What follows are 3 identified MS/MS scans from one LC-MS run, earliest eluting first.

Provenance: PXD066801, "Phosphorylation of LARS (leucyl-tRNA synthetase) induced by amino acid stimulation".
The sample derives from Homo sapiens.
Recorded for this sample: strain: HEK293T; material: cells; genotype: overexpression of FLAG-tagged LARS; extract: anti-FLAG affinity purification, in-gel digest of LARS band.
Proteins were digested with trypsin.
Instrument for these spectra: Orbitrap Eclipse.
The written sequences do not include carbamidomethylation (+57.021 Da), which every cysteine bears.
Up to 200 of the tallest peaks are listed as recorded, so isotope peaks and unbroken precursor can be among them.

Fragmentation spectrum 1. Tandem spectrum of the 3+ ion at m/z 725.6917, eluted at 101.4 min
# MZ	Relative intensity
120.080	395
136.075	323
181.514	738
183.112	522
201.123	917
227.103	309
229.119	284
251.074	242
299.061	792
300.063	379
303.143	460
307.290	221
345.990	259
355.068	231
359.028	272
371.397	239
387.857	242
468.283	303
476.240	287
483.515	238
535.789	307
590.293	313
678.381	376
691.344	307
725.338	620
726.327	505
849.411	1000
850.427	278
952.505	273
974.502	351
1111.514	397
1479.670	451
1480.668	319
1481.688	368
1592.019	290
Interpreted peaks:
- y2, 303.143
- y5, 590.293
- y6, 691.344
- y8, 849.411
- y10, 1111.514
- y14, 1479.670
- b2, 229.119
- b6-H2O, 678.381
- a2, 201.123
- int PE, 227.103
- int PEKL, 468.283
- imm(F), 120.080
- y14 13C, 1480.668
Proposed peptide: EVPEKLPEAADFGTTSSLHF
Confidence: 90%
Could also be: n/a
Precursor error: +0.0 ppm
Protein match: G-rich sequence factor 1 (GRSF1, Q12849)

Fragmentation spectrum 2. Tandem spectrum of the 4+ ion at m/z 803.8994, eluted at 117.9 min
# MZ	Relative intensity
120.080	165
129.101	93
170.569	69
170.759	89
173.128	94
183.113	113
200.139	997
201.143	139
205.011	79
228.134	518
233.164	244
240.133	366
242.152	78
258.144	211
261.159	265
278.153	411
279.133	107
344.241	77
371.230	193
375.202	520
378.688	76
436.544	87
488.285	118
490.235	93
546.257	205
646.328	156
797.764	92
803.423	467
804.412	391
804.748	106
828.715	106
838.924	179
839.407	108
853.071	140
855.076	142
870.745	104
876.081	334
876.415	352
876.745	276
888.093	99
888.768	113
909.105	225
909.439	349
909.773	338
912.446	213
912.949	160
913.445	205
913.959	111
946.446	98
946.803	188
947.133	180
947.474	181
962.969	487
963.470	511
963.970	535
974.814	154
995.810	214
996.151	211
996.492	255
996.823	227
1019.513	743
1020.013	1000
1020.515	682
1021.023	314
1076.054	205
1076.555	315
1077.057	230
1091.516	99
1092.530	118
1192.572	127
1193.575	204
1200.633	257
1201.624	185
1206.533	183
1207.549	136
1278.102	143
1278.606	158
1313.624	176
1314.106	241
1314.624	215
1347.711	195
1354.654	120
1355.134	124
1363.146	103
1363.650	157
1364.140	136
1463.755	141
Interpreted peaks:
- y2, 278.153
- y4, 490.235
- y5, 646.328
- y8, 1091.516
- y8++, 546.257
- y9, 1206.533
- y20+++, 828.715
- y21++, 1278.102
- y22++, 1313.624
- y22+++, 876.081
- y23++, 1363.146
- y23+++, 909.105
- y24+++, 946.803
- y25+++, 995.810
- b2, 228.134
- b3, 375.202
- b4, 488.285
- y1-H2O, 129.101
- y23-NH3++, 1354.654
- a2, 200.139
- int IF-CO, 233.164
- int IF, 261.159
- imm(F), 120.080
- a2 13C, 201.143
- y22+++ 13C, 876.415
- y22+++ 13C2, 876.745
- y23+++ 13C, 909.439
- y23+++ 13C2, 909.773
- y24+++ 13C, 947.133
- y24+++ 13C2, 947.474
- y25+++ 13C, 996.151
- y25+++ 13C2, 996.492
- y25+++ 13C3, 996.823
- y21++ 13C, 1278.606
- y23++ 13C, 1363.650
Proposed peptide: NIFLVAATLRPETM(ox)FGQTN(deam)CWVRPDMK
Confidence: 85%
Could also be: none of these, probability 15%
Precursor error: +2.1 ppm
Protein match: Leucine--tRNA ligase, cytoplasmic (LARS1, Q9P2J5)

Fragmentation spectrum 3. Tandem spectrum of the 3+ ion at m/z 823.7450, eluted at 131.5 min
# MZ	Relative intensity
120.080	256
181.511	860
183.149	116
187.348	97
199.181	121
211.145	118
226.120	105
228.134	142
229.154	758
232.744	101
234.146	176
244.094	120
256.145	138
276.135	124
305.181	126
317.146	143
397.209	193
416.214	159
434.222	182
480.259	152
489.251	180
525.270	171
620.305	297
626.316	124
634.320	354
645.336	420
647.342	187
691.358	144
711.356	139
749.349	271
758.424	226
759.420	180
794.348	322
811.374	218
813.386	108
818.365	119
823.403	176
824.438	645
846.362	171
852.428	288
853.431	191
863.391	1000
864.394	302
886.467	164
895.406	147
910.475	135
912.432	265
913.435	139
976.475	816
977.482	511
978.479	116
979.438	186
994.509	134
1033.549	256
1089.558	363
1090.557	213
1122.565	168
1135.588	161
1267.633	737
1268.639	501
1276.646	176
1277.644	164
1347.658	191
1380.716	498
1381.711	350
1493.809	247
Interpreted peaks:
- y4, 489.251
- y6, 645.336
- y7, 758.424
- y8, 886.467
- y9, 1033.549
- y11, 1276.646
- y12, 1347.658
- b7, 811.374
- b8, 912.432
- b10, 1122.565
- b7-NH3, 794.348
- b8-NH3, 895.406
- int PIAD, 397.209
- int PIADQ, 525.270
- imm(F), 120.080
- b8 13C, 913.435
- y11 13C, 1277.644
Proposed peptide: AENNPWVTPIADQFQLGVSHVF
Confidence: 90%
Could also be: n/a
Precursor error: +0.3 ppm
Protein match: Ras suppressor protein 1 (RSU1, Q15404)